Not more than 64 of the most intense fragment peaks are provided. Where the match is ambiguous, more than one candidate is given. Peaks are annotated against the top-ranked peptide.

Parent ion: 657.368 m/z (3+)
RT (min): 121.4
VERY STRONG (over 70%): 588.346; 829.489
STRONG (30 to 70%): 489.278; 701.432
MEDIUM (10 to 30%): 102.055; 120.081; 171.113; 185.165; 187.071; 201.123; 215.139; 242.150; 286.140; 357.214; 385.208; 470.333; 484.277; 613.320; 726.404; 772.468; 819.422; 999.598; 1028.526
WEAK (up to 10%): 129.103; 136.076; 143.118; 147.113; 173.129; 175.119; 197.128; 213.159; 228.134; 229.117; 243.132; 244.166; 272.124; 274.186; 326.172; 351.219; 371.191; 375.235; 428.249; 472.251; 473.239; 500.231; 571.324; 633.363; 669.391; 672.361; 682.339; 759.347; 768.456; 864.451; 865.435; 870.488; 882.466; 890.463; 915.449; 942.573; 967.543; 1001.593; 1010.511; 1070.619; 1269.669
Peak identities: imm(E) (102.06), a2 (143.12), b2 (171.11), y1 (175.12), int LV-CO (185.17), int LV (213.16), int EI-CO (215.14), int GLG (228.13), int VE (229.12), int AGL (242.15), int EI (243.13), int GDV (272.12), y2 (274.19), b3 (286.14), y6 2+ (351.22), a4 (357.21), int GDVV (371.19), y3 (375.24), b4 (385.21), y4-NH3 (472.25), b5 (484.28), y4 (489.28), y5-NH3 (571.32), y5 (588.35), b6 (613.32), y6 (701.43), b7 (726.40), y7 (772.47), y8 (829.49), y9 (942.57), y10 (999.60), b11-H2O (1010.51), b11 (1028.53), b14 (1269.67)
Sequence: IGDVVEISSAGLGALVNTVR, likely, 65% / LGDVVEISSAGLGALVNTVR, unlikely, 30%
Leucine and isoleucine cannot be told apart here.
Measured neutral mass: 1969.082 Da
Apparently also in the isolation window: VTQVIGAVVDVAFEGELPK (3+, m/z 657.70): y1 (147.11), b2 (201.12), y2 (244.17), b4 (428.25), b7 (669.39), y6 (672.36), y7 (819.42), y8 (890.46)

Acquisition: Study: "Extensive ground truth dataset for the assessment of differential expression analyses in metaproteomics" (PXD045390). The enzyme used for digestion was trypsin. Run on Orbitrap Exploris 480, fragmented with HCD.